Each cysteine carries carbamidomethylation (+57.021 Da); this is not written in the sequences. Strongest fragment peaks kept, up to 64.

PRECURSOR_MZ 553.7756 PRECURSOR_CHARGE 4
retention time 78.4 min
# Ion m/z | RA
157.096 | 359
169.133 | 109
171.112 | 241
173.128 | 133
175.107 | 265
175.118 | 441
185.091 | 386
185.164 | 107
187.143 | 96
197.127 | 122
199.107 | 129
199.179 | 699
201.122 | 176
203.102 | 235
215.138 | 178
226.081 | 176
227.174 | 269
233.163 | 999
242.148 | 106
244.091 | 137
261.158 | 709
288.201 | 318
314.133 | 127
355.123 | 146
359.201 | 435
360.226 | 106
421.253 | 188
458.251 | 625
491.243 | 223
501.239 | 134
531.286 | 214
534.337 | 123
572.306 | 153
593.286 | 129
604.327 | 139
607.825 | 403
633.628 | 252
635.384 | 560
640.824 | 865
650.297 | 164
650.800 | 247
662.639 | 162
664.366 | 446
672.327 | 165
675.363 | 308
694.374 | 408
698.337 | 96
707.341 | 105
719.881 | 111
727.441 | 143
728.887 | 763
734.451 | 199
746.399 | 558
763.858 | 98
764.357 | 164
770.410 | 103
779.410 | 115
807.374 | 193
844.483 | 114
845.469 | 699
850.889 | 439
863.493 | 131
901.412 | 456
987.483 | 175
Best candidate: LLSPTSSMDHRPFAPTDSPR
Confidence: confident
Modifications: none
Chemical formula: C95H150N28O31S
Calculated mass: 2211.0743 Da
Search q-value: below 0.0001
From protein: Uncharacterized LOC115578787 (LOC115578787, A0A671VS94)
Location: 1661-1680
Protein's organism: Sparus aurata
Precursor neutral mass: 2211.073 Da
Order not shown by the fragments: H10-R11, P12-A14, P15-D17, S18-P19
Peaks accounted for:
  175.12 y(1) +R
  359.20 y(3) +SP
  672.33 y(6) +PTD
  987.48 y(9) +PFA
  640.82 y(11)++ +HR
  698.34 y(12)++ +D
  763.86 y(13)++ +M
  807.37 y(14)++ +S
  850.89 y(15)++ +S
  901.41 y(16)++ +T
  633.63 y(17)+++ +P
  662.64 y(18)+++ +S
  227.17 b(2) +LL
  199.18 a(2)
  314.13 PTD internal
  764.36 y(13)++ isotope

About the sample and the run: Taxonomy: Sparus aurata. Recorded for this sample: material: skin mucus; treatment: hypoxia. The protease here was trypsin. Instrument: Q Exactive.